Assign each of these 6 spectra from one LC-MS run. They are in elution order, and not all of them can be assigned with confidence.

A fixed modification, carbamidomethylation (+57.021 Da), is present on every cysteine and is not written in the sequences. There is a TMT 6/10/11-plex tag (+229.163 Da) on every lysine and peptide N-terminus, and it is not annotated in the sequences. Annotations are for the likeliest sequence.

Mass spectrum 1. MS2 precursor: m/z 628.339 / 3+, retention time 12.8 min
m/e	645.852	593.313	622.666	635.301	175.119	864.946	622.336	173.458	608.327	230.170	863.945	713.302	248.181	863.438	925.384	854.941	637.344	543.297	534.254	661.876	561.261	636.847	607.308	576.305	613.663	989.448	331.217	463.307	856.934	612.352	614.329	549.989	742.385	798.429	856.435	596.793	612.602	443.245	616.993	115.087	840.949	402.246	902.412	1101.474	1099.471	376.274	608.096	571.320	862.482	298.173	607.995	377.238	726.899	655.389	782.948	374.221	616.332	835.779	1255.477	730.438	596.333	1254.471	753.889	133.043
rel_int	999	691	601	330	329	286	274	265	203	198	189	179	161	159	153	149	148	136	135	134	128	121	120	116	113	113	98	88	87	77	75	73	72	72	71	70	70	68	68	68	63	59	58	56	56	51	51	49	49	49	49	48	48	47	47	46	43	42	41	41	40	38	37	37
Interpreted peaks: 175.119: y1 +R, 561.261: y4 +EQE, 645.852: y8(2+), 753.889: y10(2+) +TD, 377.238: b1 +F, 593.313: b3 +TD, 661.876: b7(2+), 854.941: b10(2+) +EQE, 636.847: y8-H2O(2+), 637.344: y8-NH3(2+), 622.336: p-H2O(3+), 622.666: p-NH3(3+), 730.438: internal DTRK, 230.170: tag ion
Proposed peptide: FTDTRKDEQER - very weak, 30%
Observed mass: 1881.995 Da
Another precursor seems to contribute: SGCTPCSCDPQGAVR (3+), giving 374.221: b2, 402.246: y4, 534.254: b3, 635.301: b4, 742.385: y7, 902.412: y8, 989.448: y9, 1254.471: b9

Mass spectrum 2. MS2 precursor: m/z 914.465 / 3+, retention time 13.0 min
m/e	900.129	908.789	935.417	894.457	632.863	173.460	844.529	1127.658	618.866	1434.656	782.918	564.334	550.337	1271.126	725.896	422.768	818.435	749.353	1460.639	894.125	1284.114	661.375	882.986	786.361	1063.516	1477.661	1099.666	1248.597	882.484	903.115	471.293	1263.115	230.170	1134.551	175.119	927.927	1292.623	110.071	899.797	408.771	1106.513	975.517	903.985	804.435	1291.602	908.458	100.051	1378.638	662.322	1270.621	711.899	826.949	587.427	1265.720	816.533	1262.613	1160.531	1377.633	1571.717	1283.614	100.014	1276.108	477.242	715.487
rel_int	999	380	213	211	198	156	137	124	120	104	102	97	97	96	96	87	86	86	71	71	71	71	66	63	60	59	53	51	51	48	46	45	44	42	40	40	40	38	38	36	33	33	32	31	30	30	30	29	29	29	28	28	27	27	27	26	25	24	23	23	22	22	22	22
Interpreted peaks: nothing assigned
Proposed peptide: unassigned
Observed mass: 2740.373 Da

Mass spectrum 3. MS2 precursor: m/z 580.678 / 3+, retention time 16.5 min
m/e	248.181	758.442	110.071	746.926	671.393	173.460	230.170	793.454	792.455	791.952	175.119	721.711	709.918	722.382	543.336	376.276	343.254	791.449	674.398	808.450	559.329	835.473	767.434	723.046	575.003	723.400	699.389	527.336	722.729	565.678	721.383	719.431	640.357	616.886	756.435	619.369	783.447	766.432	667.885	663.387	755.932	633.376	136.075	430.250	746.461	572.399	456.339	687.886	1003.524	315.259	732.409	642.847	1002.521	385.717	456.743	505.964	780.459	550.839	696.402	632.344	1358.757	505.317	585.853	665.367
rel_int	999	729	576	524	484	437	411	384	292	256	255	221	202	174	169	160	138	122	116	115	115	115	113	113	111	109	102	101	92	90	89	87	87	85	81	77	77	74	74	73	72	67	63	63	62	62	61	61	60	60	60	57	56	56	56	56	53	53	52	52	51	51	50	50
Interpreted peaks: nothing assigned
Proposed peptide: no peptide assigned
Observed mass: 1739.012 Da

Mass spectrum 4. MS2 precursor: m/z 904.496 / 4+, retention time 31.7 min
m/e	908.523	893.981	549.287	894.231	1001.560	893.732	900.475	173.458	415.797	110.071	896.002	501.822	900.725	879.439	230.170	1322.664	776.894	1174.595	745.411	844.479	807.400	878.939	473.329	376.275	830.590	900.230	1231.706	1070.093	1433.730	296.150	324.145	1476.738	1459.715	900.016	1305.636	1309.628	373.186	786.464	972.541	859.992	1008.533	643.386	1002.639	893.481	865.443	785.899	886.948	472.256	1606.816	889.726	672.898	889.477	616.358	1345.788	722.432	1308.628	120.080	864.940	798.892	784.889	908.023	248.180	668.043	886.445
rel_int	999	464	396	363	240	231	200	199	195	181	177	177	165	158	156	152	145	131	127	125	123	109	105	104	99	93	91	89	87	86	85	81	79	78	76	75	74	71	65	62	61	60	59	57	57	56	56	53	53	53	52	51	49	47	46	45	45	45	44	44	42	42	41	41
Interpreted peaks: nothing assigned
Proposed peptide: no confident match
Observed mass: 3613.955 Da

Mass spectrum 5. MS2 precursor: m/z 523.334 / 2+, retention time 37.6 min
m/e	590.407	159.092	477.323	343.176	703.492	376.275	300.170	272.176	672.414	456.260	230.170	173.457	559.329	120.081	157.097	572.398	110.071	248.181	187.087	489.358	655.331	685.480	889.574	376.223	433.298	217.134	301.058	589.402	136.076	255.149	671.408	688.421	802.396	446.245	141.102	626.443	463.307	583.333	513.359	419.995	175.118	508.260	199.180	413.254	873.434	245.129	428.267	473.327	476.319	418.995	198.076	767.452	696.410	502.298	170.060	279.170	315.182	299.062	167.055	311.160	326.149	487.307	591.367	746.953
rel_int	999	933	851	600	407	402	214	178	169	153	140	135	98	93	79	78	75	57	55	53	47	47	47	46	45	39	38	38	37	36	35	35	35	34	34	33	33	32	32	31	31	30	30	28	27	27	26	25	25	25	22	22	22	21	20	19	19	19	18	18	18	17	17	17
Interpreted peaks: nothing assigned
Proposed peptide: no confident match
Observed mass: 1044.653 Da

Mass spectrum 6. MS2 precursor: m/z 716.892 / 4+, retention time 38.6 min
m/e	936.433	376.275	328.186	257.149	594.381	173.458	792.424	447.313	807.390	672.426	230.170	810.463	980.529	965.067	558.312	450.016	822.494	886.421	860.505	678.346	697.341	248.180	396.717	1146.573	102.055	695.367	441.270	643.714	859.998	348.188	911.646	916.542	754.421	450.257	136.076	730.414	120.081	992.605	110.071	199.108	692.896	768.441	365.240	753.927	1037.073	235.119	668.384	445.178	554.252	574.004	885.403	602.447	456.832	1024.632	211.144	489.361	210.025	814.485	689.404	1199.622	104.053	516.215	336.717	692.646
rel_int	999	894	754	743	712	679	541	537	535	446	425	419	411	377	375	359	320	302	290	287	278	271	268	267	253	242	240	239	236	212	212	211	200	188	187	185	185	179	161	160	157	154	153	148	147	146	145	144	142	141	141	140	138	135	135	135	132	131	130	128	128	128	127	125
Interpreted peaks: nothing assigned
Proposed peptide: unassigned
Observed mass: 2863.539 Da

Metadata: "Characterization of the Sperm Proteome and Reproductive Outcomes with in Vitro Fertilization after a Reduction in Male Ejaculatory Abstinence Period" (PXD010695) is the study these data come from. The sample was prepared from Homo sapiens. Enzyme: trypsin. Instrument: Orbitrap Fusion; fragmentation: HCD.